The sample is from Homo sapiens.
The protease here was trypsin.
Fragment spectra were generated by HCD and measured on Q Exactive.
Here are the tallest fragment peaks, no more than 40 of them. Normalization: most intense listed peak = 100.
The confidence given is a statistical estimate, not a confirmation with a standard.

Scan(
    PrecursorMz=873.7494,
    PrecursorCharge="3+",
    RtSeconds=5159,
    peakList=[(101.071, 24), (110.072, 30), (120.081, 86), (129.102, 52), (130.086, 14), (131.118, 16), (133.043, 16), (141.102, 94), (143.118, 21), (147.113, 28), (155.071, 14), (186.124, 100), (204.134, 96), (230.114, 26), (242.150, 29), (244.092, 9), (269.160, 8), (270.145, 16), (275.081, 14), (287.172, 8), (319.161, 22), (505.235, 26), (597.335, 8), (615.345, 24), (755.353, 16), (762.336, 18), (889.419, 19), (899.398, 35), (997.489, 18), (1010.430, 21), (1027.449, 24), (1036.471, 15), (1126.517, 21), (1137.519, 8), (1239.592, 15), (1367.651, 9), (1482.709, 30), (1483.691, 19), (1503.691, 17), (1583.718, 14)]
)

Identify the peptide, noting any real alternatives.
[+57.0215]-KTQTVC[+57.0215]NFTDGALVQHQEWDGK [0.90]

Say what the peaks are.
{"y1": 147.11, "y2": 204.13, "y3": 319.16, "y4": 505.24, "y6": 762.34, "y7": 899.40, "y8": 1027.45, "y9": 1126.52, "y10": 1239.59, "y12": 1367.65, "y13": 1482.71, "y14": 1583.72, "b1": 186.12, "b2": 287.17, "b5": 615.35, "b7": 889.42, "b8": 1036.47, "b9": 1137.52, "y1-H2O": 129.10, "y1-NH3": 130.09, "y8-NH3": 1010.43, "b2-H2O": 269.16, "b2-NH3": 270.15, "b5-H2O": 597.34, "int TQ": 230.11, "int GAL": 242.15, "int DGA": 244.09, "int C[+57.0215]N": 275.08, "Imm-Q": 101.07, "Imm-H": 110.07, "Imm-F": 120.08, "Imm-C(cam)": 133.04}

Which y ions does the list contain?
y1, y2, y3, y4, y6, y7, y8, y9, y10, y12, y13 and y14.

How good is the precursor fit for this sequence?
Compared with the calculated m/z (873.7467), the error amounts to +3.1 ppm.